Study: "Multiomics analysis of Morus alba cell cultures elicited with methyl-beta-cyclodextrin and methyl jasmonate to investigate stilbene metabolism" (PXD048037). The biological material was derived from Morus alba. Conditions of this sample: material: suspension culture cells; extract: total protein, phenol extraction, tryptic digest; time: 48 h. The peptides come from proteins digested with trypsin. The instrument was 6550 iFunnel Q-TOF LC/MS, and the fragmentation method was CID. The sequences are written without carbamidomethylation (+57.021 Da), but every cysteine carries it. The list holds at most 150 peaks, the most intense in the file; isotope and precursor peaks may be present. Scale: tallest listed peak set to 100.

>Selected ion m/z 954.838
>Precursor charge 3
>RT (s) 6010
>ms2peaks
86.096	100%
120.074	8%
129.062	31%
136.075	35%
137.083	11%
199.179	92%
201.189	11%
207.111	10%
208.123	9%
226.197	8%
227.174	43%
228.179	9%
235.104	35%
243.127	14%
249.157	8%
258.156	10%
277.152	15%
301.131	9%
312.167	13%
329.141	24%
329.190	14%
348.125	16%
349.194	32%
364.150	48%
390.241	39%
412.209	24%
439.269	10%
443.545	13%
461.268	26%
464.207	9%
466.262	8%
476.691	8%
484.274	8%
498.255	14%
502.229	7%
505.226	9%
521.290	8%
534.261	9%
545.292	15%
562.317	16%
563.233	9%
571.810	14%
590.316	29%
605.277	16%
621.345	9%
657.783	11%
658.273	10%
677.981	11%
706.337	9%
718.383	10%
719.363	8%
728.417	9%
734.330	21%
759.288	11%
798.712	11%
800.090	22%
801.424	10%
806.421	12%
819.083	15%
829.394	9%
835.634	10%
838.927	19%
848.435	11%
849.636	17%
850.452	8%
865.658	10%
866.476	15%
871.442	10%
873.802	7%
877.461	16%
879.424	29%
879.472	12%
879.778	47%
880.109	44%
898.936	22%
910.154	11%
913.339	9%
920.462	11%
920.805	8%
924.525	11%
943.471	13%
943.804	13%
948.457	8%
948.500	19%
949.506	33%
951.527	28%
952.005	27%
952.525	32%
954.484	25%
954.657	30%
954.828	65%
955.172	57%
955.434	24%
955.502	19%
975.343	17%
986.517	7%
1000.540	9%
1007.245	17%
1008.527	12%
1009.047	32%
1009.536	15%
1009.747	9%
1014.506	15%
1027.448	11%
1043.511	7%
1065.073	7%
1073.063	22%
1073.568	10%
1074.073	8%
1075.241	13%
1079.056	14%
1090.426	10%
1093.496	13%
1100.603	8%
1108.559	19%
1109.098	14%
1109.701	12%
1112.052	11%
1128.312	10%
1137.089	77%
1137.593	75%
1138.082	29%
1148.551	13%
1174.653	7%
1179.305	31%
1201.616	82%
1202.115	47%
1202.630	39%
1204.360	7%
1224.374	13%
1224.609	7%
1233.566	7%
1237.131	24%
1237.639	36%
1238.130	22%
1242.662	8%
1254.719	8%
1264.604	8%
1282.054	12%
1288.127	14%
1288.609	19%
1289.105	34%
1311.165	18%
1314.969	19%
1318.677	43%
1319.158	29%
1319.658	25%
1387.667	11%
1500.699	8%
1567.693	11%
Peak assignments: 86.096 -> Imm-L/I; 136.075 -> Imm-Y; 199.179 -> a2; 227.174 -> b2; 228.179 -> b2+i; 312.167 -> y3-NH3; 329.190 -> y3; 364.150 -> internal-YAE; 390.241 -> b3; 461.268 -> b4; 571.810 -> y9^2; 590.316 -> b5; 621.345 -> y10^2; 718.383 -> b7; 728.417 -> y12^2; 829.394 -> b8-H2O; 866.476 -> y14^2; 943.471 -> b9-H2O; 951.527 -> y16^2; 954.828 -> p^3; 986.517 -> y8; 1008.527 -> y17^2; 1073.063 -> y18^2; 1073.568 -> y18^2+i; 1074.073 -> y18^2+2i; 1108.559 -> y19^2; 1137.089 -> y20^2; 1137.593 -> y20^2+i; 1201.616 -> y21^2; 1202.115 -> y21^2+i; 1237.131 -> y22^2; 1237.639 -> y22^2+i; 1238.130 -> y22^2+2i; 1318.677 -> y23^2
Match: LIYAEGAENGLEFTIVRPFNWIGPR (0.90)
Cleavages seen: 14 of 24
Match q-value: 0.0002